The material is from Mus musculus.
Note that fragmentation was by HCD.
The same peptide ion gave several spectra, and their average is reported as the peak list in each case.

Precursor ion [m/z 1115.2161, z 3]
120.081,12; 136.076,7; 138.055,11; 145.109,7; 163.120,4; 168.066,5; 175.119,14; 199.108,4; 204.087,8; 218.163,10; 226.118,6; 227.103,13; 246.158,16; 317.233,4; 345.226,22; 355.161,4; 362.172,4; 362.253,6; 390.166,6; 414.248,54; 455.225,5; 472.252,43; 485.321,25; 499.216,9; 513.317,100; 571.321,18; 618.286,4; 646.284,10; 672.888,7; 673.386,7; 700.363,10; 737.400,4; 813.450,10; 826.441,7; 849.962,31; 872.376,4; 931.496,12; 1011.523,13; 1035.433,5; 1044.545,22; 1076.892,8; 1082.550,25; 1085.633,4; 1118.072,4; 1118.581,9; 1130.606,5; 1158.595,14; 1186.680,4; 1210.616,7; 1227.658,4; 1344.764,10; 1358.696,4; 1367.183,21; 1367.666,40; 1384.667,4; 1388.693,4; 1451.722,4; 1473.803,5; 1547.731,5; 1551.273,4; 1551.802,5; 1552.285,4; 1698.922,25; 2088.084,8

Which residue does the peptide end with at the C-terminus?
R, arginine.

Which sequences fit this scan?
(itraq4)-TVS(ph)VPSEGQFPEYPQEGTTK(itraq4)LEVPAER
Confidence in the match: 0.98

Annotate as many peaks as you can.
120.081 immonium F, 136.076 immonium Y, 145.109 intact tag, 175.119 y1, 199.108 int(PE-28), 218.163 a1, 226.118 int(PQ), 227.103 int(PE), 246.158 b1, 317.233 a2, 345.226 b2, 355.161 int(PQE), 390.166 int(PEY), 414.248 b3-98, 455.225 y4-17, 472.252 y4, 499.216 int(PSEGQ), 513.317 b4-98, 571.321 y5, 646.284 int(PSEGQF), 672.888 y11^2, 673.386 y11^2 13C, 700.363 y6, 737.400 y12^2, 813.450 y7, 826.441 b7-98, 849.962 y14^2, 931.496 y15^2, 1011.523 b9-98, 1044.545 y17^2, 1082.550 precursor-98^3, 1085.633 y8, 1118.072 y18^2, 1118.581 y18^2 13C, 1158.595 b10-98, 1186.680 y9, 1210.616 y20^2, 1344.764 y11, 1367.183 y23^2, 1367.666 y23^2 13C, 1473.803 y12, 1698.922 y14, 2088.084 y17